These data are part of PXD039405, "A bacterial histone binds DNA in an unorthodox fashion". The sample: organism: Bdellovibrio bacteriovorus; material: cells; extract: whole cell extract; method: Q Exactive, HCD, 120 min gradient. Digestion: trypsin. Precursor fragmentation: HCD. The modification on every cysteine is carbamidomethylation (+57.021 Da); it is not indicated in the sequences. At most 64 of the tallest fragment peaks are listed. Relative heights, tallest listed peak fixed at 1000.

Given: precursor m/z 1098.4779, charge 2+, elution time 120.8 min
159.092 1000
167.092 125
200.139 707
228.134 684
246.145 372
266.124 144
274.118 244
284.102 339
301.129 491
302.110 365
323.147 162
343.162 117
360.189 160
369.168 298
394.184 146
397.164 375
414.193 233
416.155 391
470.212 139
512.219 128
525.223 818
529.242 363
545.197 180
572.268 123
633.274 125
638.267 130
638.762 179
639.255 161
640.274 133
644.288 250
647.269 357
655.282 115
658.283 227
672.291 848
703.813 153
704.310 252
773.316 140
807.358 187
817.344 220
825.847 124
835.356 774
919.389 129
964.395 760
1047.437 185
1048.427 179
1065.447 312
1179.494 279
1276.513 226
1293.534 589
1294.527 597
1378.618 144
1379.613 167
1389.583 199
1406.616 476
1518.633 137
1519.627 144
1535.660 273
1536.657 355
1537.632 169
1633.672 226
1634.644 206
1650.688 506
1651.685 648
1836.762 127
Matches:
#1 MAGHQFYETNNIEDWNLN 0.99
PTMs: none
Elemental formula: C96H134N26O32S
Precursor error: +1.6 ppm
Measured neutral mass: 2194.941 Da
Order not fixed by the main ion series: M1-H4, L17-N18
Interpreted peaks:
159.092: Imm-W
672.291: b6
525.223: b5
835.356: b7
964.395: b8
228.134: y2-H2O
1651.685: b14 iso1
1294.527: b11 iso1
1293.534: b11
1650.688: b14
301.129: int(WN)
1406.616: b12
416.155: int(DWN)
397.164: b4
246.145: y2
529.242: y4-NH3
647.269: b11++
1536.657: b13 iso1
1065.447: b9
369.168: a4
1179.494: b10
1535.660: b13
704.310: b12++ iso1
1276.513: b11-NH3
1633.672: b14-NH3
817.344: b7-H2O
1389.583: b12-NH3
807.358: a7
1047.437: b9-H2O
545.197: int(EDWN)
638.762: b11-NH3++
1048.427: b9-NH3
1379.613: a12 iso1
323.147: int(GHQ)
360.189: y3
703.813: b12++
394.184: int(AGHQ)
1519.627: b13-NH3 iso1
1378.618: a12
266.124: int(HQ)
773.316: y6-NH3
470.212: int(GHQF)
1518.633: b13-NH3
638.267: b11-H2O++
1836.762: b15
825.847: b14++
343.162: y3-NH3